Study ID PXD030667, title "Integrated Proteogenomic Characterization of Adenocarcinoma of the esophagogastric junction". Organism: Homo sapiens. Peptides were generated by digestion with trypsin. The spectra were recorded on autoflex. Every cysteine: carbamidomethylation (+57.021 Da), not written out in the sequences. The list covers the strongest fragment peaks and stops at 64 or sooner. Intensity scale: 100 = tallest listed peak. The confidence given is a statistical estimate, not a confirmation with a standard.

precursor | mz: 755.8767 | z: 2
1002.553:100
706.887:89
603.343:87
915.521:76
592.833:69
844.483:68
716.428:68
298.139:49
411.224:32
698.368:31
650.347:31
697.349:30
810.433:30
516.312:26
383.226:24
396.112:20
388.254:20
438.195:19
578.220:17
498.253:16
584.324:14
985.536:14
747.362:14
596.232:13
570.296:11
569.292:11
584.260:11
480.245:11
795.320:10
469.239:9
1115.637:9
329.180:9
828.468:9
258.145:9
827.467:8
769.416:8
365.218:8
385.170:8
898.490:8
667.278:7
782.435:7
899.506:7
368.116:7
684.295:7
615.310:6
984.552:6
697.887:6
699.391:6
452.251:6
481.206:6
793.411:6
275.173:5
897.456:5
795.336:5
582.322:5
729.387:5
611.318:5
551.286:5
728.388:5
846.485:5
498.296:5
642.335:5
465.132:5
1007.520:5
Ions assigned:
mz,ion
258.145,y2-NH3
275.173,y2
298.139,b3-H3PO4
329.180,QLS internal
368.116,a3
388.254,y3
396.112,b3
411.224,b4-H3PO4
498.253,b5-H3PO4
516.312,y4
569.292,b6-H3PO4
578.220,b5-H2O
592.833,y11-H3PO4²⁺
596.232,b5
603.343,y5
650.347,y12-H3PO4²⁺
697.349,b7-H3PO4
706.887,precursor-H3PO4²⁺
716.428,y6
747.362,precursor-NH3²⁺
810.433,b8-H3PO4
827.467,y7-NH3
844.483,y7
897.456,b9-H3PO4
898.490,y8-NH3
915.521,y8
984.552,y9-H2O
985.536,y9-NH3
1002.553,y9
1115.637,y10
Top hit: IDS(ph)LSAQLSQLQK [confident, 99%]
Elemental formula: C61H108N17O25P
Precursor mass error: -3.4 ppm
Matched intensity: 76%
Bond coverage: 9 of 12
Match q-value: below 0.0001
Protein: Prelamin-A/C (LMNA, P02545)
Position in protein: 299-311